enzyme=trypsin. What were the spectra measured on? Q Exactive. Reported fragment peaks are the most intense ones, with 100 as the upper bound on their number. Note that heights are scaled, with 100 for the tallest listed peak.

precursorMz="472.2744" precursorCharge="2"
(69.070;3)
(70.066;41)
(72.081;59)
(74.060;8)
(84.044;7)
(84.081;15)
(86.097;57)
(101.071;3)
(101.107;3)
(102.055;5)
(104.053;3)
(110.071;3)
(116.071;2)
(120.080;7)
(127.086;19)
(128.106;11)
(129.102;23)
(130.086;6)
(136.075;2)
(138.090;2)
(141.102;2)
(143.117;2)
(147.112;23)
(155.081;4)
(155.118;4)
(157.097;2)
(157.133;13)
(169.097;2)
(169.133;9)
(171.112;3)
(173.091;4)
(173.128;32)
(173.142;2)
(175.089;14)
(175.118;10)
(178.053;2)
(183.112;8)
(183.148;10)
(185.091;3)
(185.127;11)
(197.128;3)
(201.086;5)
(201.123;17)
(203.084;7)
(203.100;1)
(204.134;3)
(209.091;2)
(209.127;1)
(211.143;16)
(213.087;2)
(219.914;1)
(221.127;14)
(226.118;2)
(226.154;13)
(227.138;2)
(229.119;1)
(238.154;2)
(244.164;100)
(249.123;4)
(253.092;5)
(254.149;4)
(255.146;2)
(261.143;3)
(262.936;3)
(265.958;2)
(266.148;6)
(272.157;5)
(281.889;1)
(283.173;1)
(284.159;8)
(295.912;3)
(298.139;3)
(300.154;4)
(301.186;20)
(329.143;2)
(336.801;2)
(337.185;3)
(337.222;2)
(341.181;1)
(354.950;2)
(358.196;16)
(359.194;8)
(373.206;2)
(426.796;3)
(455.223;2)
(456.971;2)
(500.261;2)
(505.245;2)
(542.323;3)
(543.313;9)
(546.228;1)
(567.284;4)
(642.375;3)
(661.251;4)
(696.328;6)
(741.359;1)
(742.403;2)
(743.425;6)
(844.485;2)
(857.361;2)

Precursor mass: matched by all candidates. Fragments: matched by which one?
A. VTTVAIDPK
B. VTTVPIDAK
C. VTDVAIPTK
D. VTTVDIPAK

Answer: A
Count of matched b and y ions: 9 for A, 7 for B, 4 for C and 7 for D.

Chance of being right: 99%
Peak assignments: {"70.066": "imm. P", "72.081": "imm. V", "74.060": "imm. T", "84.081": "imm. K-NH3", "86.097": "imm. L/I", "101.107": "imm. K", "129.102": "y1-H2O", "130.086": "y1-NH3", "143.117": "internal VA-CO", "147.112": "y1", "157.133": "internal AI-CO", "171.112": "internal VA", "173.128": "a2", "183.112": "b2-H2O", "185.091": "internal DP-CO", "185.127": "internal AI", "201.123": "b2", "203.100": "internal TT", "213.087": "internal DP", "226.154": "y2-H2O", "227.138": "y2-NH3", "229.119": "internal ID", "244.164": "y2", "272.157": "y5²⁺", "284.159": "b3-H2O", "300.154": "internal AID", "341.181": "y3-H2O", "359.194": "y3", "373.206": "internal TTVA", "543.313": "y5", "642.375": "y6", "743.425": "y7", "844.485": "y8"}